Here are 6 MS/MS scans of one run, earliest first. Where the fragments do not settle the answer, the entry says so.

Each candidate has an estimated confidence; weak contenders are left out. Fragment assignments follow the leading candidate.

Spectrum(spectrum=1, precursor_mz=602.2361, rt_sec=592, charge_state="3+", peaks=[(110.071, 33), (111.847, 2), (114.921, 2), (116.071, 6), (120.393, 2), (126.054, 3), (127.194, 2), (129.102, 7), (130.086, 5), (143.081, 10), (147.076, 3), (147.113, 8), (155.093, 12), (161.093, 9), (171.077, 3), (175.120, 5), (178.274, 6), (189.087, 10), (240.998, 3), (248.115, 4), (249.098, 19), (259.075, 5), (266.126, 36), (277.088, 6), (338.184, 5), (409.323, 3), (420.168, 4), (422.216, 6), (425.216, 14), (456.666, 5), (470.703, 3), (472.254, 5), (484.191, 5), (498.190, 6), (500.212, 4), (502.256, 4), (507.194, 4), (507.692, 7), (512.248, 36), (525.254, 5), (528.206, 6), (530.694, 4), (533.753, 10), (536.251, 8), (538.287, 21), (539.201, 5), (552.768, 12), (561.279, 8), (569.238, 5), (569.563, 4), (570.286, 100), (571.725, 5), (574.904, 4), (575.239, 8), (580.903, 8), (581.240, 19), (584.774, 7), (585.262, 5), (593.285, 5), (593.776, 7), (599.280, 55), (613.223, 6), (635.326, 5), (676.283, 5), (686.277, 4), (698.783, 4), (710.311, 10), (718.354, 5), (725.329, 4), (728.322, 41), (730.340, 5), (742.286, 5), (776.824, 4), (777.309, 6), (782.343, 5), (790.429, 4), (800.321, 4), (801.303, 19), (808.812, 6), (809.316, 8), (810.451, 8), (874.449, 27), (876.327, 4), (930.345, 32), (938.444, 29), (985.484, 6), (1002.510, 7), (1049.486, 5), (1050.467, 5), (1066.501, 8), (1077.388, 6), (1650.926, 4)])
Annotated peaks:
175.120  y1 +R
338.184  y2 +Y
425.216  y3 +S
512.248  y4 +S
599.280  y5 +S
728.322  y6 +E
808.812  y14++
189.087  b2 +ST
528.206  b5 +SS(+27.99)H
686.277  b7 +GT
801.303  b8 +D
930.345  b9 +E
1077.388  b10 +M(+15.99)
248.115  y4-NH3++
710.311  y6-H2O
698.783  y12-H2O++
171.077  b2-H2O
161.093  a2
500.212  a5
580.903  precursor-CH4SO+++
110.071  imm H
809.316  y14++ iso1
Interpretation: STSS(+27.99)HGTDEM(+15.99)ESSSYR (confidence 35%) / STS(+27.99)SHGTDEM(+15.99)ESSSYR (confidence 35%) / STSSHGT(+27.99)DEM(+15.99)ESSSYR (confidence 15%)
Positional isomers that this scan does not fully resolve.
From protein: PHD finger protein 6 (PHF6, Q8IWS0); Residues: 181-196; Organism: Homo sapiens

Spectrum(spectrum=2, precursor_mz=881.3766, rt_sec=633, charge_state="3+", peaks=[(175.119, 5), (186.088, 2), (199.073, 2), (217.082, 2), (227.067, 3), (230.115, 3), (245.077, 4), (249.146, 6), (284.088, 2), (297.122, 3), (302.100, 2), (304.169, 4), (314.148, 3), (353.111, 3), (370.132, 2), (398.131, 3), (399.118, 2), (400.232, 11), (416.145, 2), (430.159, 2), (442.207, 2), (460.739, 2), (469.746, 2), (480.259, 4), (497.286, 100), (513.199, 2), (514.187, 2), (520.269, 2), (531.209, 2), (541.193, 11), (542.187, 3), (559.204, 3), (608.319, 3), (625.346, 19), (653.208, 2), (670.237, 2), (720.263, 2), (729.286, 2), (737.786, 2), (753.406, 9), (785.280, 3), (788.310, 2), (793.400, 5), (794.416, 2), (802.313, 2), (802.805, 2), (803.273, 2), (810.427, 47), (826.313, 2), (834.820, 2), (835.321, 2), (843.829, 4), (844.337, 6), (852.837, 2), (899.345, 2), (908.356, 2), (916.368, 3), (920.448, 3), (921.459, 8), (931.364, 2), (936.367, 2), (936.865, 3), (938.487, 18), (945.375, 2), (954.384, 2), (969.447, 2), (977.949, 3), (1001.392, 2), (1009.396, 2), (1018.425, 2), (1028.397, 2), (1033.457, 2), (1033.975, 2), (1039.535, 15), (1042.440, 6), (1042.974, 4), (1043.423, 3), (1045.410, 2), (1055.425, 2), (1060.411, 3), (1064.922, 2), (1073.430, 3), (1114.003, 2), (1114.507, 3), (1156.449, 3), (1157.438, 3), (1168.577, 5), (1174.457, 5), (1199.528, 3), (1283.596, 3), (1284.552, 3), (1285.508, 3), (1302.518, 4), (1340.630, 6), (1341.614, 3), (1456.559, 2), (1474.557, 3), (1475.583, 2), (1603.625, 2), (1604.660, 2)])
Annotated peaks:
175.119  y1 +R
400.232  y3 +PQ
497.286  y4 +P
249.146  y4++
625.346  y5 +Q
753.406  y6 +Q
810.427  y7 +G
938.487  y8 +Q
469.746  y8++
1039.535  y9 +T
520.269  y9++
1168.577  y10 +E
1283.596  y11 +D
1340.630  y12 +G
920.448  y16++
977.949  y17++ +D
1114.003  y19++ +E(+14.02)E
1199.528  y21++ +GN
245.077  b2 +ED
302.100  b3 +G
416.145  b4 +N
559.204  b5 +E(+14.02)
803.273  b7 +ED
931.364  b8 +K
1060.411  b9 +E
1174.457  b10 +N
1302.518  b11 +Q
1474.557  b13 +GD
737.786  b13++
1603.625  b14 +E
802.313  b14++
852.837  b15++ +T
945.375  b17++ +QG
1009.396  b18++ +Q
1073.430  b19++ +Q
480.259  y4-NH3
608.319  y5-NH3
793.400  y7-NH3
921.459  y8-NH3
969.447  y17-NH3++
1033.457  y18-H2O++
227.067  b2-H2O
284.088  b3-H2O
398.131  b4-H2O
399.118  b4-NH3
541.193  b5-H2O
670.237  b6-H2O
1156.449  b10-H2O
1157.438  b10-NH3
1456.559  b13-H2O
843.829  b15-H2O++
908.356  b16-NH3++
936.367  b17-H2O++
936.865  b17-NH3++
1064.922  b19-NH3++
217.082  a2
531.209  a5
186.088  int. QG
230.115  int. TQ
314.148  int. QGQ
430.159  int. DGNE(+14.02)
442.207  int. QGQQ
844.337  b15-H2O++ iso1
1114.507  y19++ iso1
Interpretation: EDGNE(+14.02)EDKENQGDETQGQQPPQR (confidence 90%)
Formula: C103H160N34O48; Share of listed intensity explained: 82%; Bond coverage: 20 of 22; From protein: Y-box-binding protein 1 (YBX1, P67809); Residues: 257-279; Organism: Homo sapiens

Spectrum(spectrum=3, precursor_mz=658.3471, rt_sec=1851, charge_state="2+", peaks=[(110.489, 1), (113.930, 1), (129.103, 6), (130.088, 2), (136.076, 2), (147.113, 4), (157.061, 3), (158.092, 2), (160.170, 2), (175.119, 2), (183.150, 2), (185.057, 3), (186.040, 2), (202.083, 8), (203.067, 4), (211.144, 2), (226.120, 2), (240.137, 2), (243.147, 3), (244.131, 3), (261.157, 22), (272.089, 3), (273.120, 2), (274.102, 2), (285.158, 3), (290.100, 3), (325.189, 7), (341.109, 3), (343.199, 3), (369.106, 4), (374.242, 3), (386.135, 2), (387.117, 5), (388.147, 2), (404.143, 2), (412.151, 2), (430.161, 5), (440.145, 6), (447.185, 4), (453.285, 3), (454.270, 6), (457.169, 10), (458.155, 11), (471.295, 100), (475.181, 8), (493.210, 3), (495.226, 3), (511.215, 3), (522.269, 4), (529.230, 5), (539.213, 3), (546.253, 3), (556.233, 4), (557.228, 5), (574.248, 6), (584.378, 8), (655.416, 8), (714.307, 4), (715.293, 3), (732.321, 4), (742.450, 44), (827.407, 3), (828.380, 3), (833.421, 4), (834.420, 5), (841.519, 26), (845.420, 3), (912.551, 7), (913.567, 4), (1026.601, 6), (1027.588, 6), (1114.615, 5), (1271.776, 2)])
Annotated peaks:
147.113  y1 +K
261.157  y2 +N
374.242  y3 +I
471.295  y4 +P
584.378  y5 +I
655.416  y6 +A
742.450  y7 +S
841.519  y8 +V
912.551  y9 +A
1026.601  y10 +N
203.067  b2 +SN(+0.98)
290.100  b3 +S
404.143  b4 +N
475.181  b5 +A
574.248  b6 +V
732.321  b8 +SA
129.103  y1-H2O
130.088  y1-NH3
243.147  y2-H2O
244.131  y2-NH3
453.285  y4-H2O
454.270  y4-NH3
185.057  b2-H2O
186.040  b2-NH3
272.089  b3-H2O
386.135  b4-H2O
387.117  b4-NH3
457.169  b5-H2O
458.155  b5-NH3
557.228  b6-NH3
714.307  b8-H2O
715.293  b8-NH3
828.380  b9-NH3
447.185  a5
546.253  a6
183.150  int. IP-CO
202.083  int. SN
211.144  int. IP
273.120  int. SNA
285.158  int. NAV
325.189  int. PIN
388.147  int. N(+0.98)SNA
Interpretation: SN(+0.98)SNAVSAIPINK (confidence 85%) / other (confidence 15%)
Formula: C55H94N16O21; Share of listed intensity explained: 78%; Bond coverage: 11 of 12; From protein: Transcription factor AP-2-alpha (TFAP2A, P05549); Residues: 185-197; Organism: Homo sapiens

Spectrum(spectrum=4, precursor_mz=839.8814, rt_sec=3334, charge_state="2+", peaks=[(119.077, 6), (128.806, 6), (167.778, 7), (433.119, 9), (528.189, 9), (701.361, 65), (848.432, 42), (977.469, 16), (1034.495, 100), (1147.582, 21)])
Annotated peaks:
701.361  y6
848.432  y7 +F
977.469  y8 +E
1034.495  y9 +G
1147.582  y10 +L
433.119  int. DDDS
Interpretation: VDDDSLGEFPVTNS(+27.99)R (confidence 25%) / VDDDSLGEFPVT(+27.99)NSR (confidence 15%) / other (confidence 60%)
Positional isomers that this scan does not fully resolve.

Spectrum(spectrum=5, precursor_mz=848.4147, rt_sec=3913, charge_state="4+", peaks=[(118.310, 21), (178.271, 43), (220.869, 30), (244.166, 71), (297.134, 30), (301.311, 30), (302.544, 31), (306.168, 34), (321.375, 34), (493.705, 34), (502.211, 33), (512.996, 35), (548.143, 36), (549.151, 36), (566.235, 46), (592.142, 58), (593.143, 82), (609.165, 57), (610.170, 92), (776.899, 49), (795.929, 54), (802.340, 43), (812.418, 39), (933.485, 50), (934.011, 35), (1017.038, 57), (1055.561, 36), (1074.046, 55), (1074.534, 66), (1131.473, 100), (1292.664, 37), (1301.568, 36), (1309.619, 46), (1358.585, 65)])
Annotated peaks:
244.166  y2 +PK
1055.561  y10
776.899  y15++
812.418  y16++ +A
1017.038  y21++
1074.046  y23++ +GG
802.340  b8
502.211  b11++ +GGS
1131.473  b13 +AG
566.235  b13++
1301.568  b15 +LG
1358.585  b16 +G
Interpretation: REEESGGGGGSAGLGGPAGLAAPDLGDFPPAGR(+14.02)GDPK (confidence 25%) / REEESGGGGGSAGLGGPAGLAAPDLGDFPPAGRGD(+14.02)PK (confidence 10%) / other (confidence 65%)
Positional isomers that this scan does not fully resolve.

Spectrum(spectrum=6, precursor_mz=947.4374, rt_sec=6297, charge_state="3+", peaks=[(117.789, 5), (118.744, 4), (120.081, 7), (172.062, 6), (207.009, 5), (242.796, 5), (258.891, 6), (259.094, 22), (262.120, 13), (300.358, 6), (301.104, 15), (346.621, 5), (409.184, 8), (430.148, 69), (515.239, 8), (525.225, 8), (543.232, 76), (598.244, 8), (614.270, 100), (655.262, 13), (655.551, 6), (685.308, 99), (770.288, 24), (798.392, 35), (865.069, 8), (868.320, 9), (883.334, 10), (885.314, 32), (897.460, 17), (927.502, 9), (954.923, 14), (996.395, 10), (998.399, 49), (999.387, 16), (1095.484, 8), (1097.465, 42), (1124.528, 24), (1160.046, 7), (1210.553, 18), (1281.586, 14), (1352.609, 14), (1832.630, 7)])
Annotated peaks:
655.262  y6
770.288  y7 +N(+0.98)
885.314  y8 +D
998.399  y9 +I
1097.465  y10 +V
1210.553  y11 +L
Interpretation: ALQLNELTMDDDTAVLVIDN(+0.98)GSGM(+15.99)C(+57.02)K (confidence 90%)
Formula: C116H194N30O46S3; Share of listed intensity explained: 21%; Bond coverage: 6 of 25

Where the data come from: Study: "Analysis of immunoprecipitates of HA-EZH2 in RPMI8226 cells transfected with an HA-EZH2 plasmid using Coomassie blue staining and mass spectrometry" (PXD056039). Sample organism: Homo sapiens. Digest: trypsin. Spectra were recorded on LTQ Orbitrap using HCD fragmentation.